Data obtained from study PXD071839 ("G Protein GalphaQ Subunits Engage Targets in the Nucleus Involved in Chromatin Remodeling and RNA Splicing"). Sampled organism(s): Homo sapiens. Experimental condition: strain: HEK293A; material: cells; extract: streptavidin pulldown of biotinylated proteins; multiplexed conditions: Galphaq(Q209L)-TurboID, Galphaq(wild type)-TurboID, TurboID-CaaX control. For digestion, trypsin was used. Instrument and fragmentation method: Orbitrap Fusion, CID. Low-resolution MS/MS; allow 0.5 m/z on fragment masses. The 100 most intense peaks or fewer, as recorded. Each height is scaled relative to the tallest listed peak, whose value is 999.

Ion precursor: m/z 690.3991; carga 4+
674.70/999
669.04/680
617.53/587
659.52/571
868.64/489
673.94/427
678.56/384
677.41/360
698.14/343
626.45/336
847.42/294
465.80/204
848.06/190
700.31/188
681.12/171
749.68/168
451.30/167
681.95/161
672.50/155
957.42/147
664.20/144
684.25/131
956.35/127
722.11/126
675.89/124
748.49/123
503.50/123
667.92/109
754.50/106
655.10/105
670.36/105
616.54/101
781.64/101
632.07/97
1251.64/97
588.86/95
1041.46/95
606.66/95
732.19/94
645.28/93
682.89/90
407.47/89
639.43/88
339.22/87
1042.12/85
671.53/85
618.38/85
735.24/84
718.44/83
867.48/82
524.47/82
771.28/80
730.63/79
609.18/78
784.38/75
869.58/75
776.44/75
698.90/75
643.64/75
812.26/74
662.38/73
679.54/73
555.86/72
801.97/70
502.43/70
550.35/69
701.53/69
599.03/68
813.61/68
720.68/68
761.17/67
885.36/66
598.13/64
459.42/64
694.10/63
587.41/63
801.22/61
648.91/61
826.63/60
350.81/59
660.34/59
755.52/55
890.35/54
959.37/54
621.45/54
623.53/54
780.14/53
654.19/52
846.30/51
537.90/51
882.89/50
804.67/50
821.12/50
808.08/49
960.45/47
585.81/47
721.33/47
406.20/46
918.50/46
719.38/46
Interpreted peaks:
451.30 → y1 +K[TMTpro]
677.41 → y3 +PE
339.22 → y3++
698.14 → y7++
754.50 → y8++ +L
847.42 → y10++ +SV
406.20 → b1 +[TMTpro]-T
616.54 → b3 +PL
918.50 → b6 +SQS
1251.64 → b9 +M[Oxidation]SV
626.45 → b9++
1041.46 → b14++
617.53 → b9-H2O++
673.94 → b10-H2O++
503.50 → b2 or y8+++
Candidate: [TMTpro]-TPLSQSM[Oxidation]SVLPTSK[TMTpro]PEK[TMTpro]
Confidence in the match: confident
PTMs: a TMTpro tag on the N-terminus, oxidation on M7, a TMTpro tag on K14 and a TMTpro tag on K17
Chemical formula: C103[13C]21H211N23[15N]6O37S
Monoisotopic mass: 2757.5768 Da
Precursor mass error: -3.4 ppm
Matched intensity: 24%
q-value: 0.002
Taxon: Homo sapiens
Neutral mass: 2757.567 Da